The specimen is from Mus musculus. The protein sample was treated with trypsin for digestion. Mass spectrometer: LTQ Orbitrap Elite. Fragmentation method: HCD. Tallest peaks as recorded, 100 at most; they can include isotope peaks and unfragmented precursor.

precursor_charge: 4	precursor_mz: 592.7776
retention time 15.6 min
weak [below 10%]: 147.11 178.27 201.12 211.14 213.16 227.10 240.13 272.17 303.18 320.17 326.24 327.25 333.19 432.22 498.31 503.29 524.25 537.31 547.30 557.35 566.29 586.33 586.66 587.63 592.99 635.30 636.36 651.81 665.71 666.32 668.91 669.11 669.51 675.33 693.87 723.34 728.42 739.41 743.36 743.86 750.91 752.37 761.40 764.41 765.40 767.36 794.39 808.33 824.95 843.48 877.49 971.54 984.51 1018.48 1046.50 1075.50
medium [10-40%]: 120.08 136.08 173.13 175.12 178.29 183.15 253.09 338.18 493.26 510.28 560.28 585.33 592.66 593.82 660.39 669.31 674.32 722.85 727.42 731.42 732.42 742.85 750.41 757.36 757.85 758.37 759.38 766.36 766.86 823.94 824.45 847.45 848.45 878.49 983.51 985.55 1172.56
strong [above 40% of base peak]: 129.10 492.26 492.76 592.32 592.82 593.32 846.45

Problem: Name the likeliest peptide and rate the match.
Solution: LRVESPGFC(cam)HFNSYNQEQR
Confidence: confident, 99%

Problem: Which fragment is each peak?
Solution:
m/z 120.08: imm F
m/z 136.08: imm Y
m/z 175.12: y1
m/z 303.18: y2
m/z 333.19: b6-NH3++
m/z 432.22: y3
m/z 498.31: b4
m/z 557.35: a5
m/z 560.28: y4
m/z 585.33: b5
m/z 674.32: y5
m/z 675.33: y5 iso1
m/z 722.85: b12++
m/z 723.34: b12++ iso1
m/z 739.41: b7
m/z 757.36: b13-H2O++
m/z 757.85: b13-H2O++ iso1
m/z 766.36: b13++
m/z 766.86: b13++ iso1
m/z 767.36: b13++ iso2
m/z 1046.50: b9

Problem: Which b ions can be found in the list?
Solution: b4, b5, b7, b9, b12 and b13.

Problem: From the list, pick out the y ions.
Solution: y1, y2, y3, y4 and y5.